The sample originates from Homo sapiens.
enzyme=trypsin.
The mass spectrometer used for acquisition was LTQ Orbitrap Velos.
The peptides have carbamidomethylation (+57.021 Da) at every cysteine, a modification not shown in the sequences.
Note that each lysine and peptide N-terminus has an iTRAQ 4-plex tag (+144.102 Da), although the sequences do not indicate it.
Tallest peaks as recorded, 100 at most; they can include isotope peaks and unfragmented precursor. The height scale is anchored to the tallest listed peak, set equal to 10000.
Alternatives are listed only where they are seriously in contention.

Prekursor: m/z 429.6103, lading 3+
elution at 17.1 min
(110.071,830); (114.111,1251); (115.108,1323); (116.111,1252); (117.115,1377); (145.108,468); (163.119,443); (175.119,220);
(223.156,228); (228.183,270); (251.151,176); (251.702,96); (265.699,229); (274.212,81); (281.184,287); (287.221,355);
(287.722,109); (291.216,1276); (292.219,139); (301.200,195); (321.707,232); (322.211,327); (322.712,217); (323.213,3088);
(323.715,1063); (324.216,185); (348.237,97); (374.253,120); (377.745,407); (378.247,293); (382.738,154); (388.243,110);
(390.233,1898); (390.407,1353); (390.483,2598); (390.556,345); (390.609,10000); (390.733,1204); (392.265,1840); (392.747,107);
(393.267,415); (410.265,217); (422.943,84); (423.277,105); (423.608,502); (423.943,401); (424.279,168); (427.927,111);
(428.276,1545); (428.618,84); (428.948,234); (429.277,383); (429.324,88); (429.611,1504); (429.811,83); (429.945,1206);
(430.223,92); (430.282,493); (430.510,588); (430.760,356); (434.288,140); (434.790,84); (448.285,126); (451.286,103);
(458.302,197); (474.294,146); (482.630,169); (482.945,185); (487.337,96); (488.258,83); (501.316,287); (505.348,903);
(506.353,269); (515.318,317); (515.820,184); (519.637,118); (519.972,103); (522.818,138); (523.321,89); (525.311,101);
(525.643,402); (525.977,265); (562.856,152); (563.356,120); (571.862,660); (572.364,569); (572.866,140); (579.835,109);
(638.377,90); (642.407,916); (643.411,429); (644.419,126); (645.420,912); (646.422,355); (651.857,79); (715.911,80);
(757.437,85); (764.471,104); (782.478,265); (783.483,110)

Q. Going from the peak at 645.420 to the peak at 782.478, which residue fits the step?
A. The difference is 137.058, which corresponds to histidine (H), residue mass 137.059.

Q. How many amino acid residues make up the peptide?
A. The peptide is 7 residues long.

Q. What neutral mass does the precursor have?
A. 1285.809 Da, from (m/z − 1.00728) × 3.

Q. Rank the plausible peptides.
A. IKDHITK (99%)

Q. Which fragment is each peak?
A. 110.071 Imm-H | 114.111 reporter ion | 115.108 reporter ion | 116.111 reporter ion | 117.115 reporter ion | 145.108 intact tag | 265.699 b2++ | 291.216 y1+ | 292.219 y1+ isotope | 321.707 y4++ | 323.213 b3++ | 323.715 b3++ isotope | 324.216 b3++ 2nd isotope | 374.253 y2-H2O+ | 382.738 b4-H2O++ | 392.265 y2+ | 393.267 y2+ isotope | 423.608 parent-H2O+++ | 423.943 parent-H2O+++ isotope | 424.279 parent-H2O+++ 2nd isotope | 429.611 parent+++ | 429.945 parent+++ isotope | 430.282 parent+++ 2nd isotope | 448.285 b5++ | 487.337 y3-H2O+ | 505.348 y3+ | 506.353 y3+ isotope | 515.318 y6++ | 515.820 y6++ isotope | 638.377 KDHI internal | 642.407 y4+ | 643.411 y4+ isotope | 644.419 y4+ 2nd isotope | 645.420 b3+ | 646.422 b3+ isotope | 757.437 y5+ | 764.471 b4-H2O+ | 782.478 b4+ | 783.483 b4+ isotope